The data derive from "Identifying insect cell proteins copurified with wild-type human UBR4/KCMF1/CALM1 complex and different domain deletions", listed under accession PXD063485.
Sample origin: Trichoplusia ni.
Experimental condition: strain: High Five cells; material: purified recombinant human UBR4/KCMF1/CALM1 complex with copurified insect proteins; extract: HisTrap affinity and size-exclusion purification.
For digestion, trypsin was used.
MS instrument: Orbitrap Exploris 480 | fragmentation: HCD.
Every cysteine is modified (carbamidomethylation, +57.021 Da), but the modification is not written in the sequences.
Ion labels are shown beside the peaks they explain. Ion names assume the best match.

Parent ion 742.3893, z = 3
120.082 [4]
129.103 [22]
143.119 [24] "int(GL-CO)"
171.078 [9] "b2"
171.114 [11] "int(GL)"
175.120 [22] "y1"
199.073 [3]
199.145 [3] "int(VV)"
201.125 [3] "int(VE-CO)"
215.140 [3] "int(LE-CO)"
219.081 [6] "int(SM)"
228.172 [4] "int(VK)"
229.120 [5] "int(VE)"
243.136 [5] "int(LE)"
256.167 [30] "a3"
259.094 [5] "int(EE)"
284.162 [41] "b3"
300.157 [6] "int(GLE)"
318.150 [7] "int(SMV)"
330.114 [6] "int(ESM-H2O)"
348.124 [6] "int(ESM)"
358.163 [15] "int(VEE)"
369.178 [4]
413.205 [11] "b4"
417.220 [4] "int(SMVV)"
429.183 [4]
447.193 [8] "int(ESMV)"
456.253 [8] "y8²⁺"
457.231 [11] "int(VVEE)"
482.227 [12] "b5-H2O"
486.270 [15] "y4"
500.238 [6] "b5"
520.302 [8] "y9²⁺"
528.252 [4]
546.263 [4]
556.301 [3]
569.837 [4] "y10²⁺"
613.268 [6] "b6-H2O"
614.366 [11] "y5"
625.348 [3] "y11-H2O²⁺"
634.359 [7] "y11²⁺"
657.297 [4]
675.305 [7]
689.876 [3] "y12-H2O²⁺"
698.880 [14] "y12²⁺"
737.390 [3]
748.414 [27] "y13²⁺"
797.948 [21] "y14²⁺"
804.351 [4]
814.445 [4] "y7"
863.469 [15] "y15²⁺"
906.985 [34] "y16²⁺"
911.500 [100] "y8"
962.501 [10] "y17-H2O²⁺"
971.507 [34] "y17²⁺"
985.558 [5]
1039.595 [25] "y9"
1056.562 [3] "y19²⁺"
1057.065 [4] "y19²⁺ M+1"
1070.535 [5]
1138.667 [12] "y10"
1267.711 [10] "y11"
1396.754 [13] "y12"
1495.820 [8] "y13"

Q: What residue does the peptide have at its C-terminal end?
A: That is arginine (R).

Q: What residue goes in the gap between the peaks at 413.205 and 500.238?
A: The interval measures 87.033 and matches serine (S), residue mass 87.032.

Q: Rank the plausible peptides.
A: {"[Acetyl]-AGLESMVVEEVKPAEKPVDR": "near certain"}

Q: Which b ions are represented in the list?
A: b2, b3, b4 and b5.

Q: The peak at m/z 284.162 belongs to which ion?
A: At m/z 284.162: b3, corresponding to the first 3 residues (AGL), charge 1+.

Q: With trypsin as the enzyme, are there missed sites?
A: None.

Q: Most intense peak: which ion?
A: The peak at m/z 911.500 comes from y8, that is, the last 8 residues (PAEKPVDR), charge 1+.